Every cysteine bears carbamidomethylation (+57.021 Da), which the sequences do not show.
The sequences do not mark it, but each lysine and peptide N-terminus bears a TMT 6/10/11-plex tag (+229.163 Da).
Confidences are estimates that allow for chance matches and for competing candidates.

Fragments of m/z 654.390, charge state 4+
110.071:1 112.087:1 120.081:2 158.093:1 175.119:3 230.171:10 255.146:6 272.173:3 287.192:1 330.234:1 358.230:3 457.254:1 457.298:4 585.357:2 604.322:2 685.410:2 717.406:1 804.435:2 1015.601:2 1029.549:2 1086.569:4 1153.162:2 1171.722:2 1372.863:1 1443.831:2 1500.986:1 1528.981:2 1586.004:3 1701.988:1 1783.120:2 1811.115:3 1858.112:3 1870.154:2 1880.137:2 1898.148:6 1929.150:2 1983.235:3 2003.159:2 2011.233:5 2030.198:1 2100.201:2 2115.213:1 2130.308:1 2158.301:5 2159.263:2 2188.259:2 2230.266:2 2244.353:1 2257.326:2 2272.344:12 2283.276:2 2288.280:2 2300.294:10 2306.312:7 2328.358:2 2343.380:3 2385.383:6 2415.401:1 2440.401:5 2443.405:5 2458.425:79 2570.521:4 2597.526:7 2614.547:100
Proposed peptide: GAVQTAGKKGPQSLFNAPR
ID confidence: very high, 99%
Runners-up: n/a
Explained intensity: 60%; Bond coverage: 16 of 18; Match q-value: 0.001; From protein: 28S rRNA (cytosine(4447)-C(5))-methyltransferase (NOP2, P46087); Species: Homo sapiens; Measured neutral mass: 2613.531 Da
Peak labels: 2614.547 precursor; 2272.344 b16; 230.171 whole tag; 1898.148 b13; 255.146 y2-NH3; 2158.301 b15; 2011.233 b14; 1086.569 y10; 457.298 b3; 1858.112 y13; 1811.115 b12; 272.173 y2; 175.119 y1; 1983.235 a14; 2343.380 b17; 358.230 b2; 1586.004 b10; 1929.150 y14; 2257.326 y17; 1171.722 b8; 1029.549 y9; 1870.154 a13; 1783.120 a12; 585.357 b4; 120.081 immonium F; 1880.137 b13-H2O; 604.322 y5; 804.435 y7; 2328.358 y18; 1528.981 b9; 1443.831 y11; 1015.601 y15²⁺; 158.093 y1-NH3; 717.406 y6; 2130.308 a15; 287.192 b1; 2030.198 y15; 2244.353 a16; 1500.986 a9; 112.087 immonium R-NH3; 330.234 a2; 457.254 y4

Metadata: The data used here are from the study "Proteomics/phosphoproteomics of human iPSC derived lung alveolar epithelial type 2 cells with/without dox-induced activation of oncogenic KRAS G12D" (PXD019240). The sample comes from Homo sapiens. Proteins were cut into peptides with trypsin. The spectra were recorded on Q Exactive HF-X. The peak lists were processed by MaxQuant, which moves fragments of known charge to their 1+ m/z.